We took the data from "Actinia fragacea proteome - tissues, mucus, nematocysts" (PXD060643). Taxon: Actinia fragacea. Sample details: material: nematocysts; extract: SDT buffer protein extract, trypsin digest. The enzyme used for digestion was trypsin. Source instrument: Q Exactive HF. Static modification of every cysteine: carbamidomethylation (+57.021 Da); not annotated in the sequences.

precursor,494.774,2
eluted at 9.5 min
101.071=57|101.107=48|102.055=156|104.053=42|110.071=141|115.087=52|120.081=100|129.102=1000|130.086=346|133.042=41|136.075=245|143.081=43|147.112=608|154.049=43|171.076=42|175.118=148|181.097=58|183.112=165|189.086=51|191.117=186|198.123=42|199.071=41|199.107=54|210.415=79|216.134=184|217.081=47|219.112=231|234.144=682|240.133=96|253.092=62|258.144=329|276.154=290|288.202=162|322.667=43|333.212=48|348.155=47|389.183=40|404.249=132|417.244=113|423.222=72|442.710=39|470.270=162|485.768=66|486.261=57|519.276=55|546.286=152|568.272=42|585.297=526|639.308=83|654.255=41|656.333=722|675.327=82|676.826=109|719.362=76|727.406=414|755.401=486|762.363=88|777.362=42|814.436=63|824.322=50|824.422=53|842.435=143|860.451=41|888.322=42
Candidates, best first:
1. RVVDDAVSK (prob. 0.99)
Elemental formula: C41H73N13O15 | Intensity explained: 63% | Bond coverage: 5 of 8 | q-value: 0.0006 | Measured neutral mass: 987.533 Da
Peak annotations:
101.107,K immonium
129.102,y(1)-H2O
130.086,y(1)-NH3
147.112,y(1)
216.134,y(2)-H2O
234.144,y(2)
240.133,internal AVS-H2O
258.144,internal AVS
333.212,y(3)
404.249,y(4)
470.270,b(4)
485.768,prec-H2O²⁺
486.261,prec-NH3²⁺
519.276,y(5)
568.272,b(5)-NH3
585.297,b(5)
639.308,b(6)-NH3
656.333,b(6)
727.406,a(7)
755.401,b(7)
814.436,a(8)
824.422,b(8)-H2O
842.435,b(8)